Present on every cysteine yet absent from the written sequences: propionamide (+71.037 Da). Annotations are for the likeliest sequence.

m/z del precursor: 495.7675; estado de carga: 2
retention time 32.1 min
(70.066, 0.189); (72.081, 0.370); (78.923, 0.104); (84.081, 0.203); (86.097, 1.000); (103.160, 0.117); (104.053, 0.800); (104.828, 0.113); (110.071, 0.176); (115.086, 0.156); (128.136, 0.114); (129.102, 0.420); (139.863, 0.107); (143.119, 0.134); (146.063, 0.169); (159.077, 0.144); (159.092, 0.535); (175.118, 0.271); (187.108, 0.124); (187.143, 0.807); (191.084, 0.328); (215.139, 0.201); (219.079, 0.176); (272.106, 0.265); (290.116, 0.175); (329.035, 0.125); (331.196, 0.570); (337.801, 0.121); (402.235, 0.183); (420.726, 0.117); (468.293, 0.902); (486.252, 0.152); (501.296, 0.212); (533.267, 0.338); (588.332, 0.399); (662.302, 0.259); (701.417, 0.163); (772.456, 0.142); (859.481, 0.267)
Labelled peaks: 331.196 is y3, 402.235 is y4, 501.296 is y5, 588.332 is y6, 701.417 is y7, 772.456 is y8, 859.481 is y9, 219.079 is b2, 290.116 is b3, 129.102 is y1-H2O, 272.106 is b3-H2O, 191.084 is a2, 159.077 is SA internal, 187.108 is SV internal, 70.066 is imm P, 72.081 is imm V, 84.081 is imm K-NH3, 86.097 is imm L/I, 104.053 is imm M
Suggested sequence: MSALSVAPSK (very high)
Mods: none
Error: -1.1 ppm
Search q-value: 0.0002
Source protein: MICOS complex subunit MIC13 (MICOS13, A0AAA9TCD6)
Location: 188-197
Taxon: Bos taurus
Peptide ends: one end was not made by the enzyme
Order taken from the database: P8-K10

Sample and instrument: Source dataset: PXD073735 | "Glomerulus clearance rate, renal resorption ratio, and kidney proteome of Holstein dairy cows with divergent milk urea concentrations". In terms of species, the sample is from Bos taurus. Conditions of this sample: strain: German Holstein; material: kidney cortex and medulla; medium: total mixed ration, 15% crude protein. The proteins had been digested by trypsin. Source instrument: Q Exactive HF.